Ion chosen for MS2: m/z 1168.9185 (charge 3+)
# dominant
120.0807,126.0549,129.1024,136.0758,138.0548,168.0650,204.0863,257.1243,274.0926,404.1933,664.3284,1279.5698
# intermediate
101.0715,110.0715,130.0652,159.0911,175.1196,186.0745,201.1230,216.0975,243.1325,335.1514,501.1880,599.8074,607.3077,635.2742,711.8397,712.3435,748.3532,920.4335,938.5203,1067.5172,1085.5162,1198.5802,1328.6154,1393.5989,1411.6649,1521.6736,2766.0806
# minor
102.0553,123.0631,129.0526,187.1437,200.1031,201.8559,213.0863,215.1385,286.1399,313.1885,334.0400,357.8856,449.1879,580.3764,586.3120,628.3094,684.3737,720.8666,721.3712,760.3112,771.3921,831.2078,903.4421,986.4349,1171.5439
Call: RQAGELDESVLELTSQILGANPDFATLWNC(cam)R with an M+1 precursor
Reliability: highly likely
Alternatives: none
Modifications: carbamidomethylation on C30; Monoisotopic mass: 3502.7151 Da; Share of listed intensity explained: 34%; Cleavages seen: 15 of 30; Species: Homo sapiens; Observed mass: 3503.734 Da (M+1 peak); Stretches of unproven order: R1-S9, S15-L18, G19-N21, P22-D23, A25-T26
Peak annotations:
  101.0715 Q immonium
  102.0553 E immonium
  120.0807 F immonium
  159.0911 W immonium
  175.1196 y1
  257.1243 internal-QAG
  335.1514 y2
  449.1879 y3
  599.8074 b11++
  635.2742 y4
  664.3284 b12++
  712.3435 b13-NH3++
  720.8666 b13++
  721.3712 b13++ 13C
  748.3532 y5
  771.3921 b14++
  920.4335 y7
  986.4349 b9
  1067.5172 y8
  1085.5162 b10
  1279.5698 y10
  1521.6736 y13

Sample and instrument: The sample analysed here came from Homo sapiens. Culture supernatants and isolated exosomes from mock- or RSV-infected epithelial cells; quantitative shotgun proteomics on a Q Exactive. Experimental condition: material: exosomes. Digestion: trypsin. Precursors were fragmented using HCD.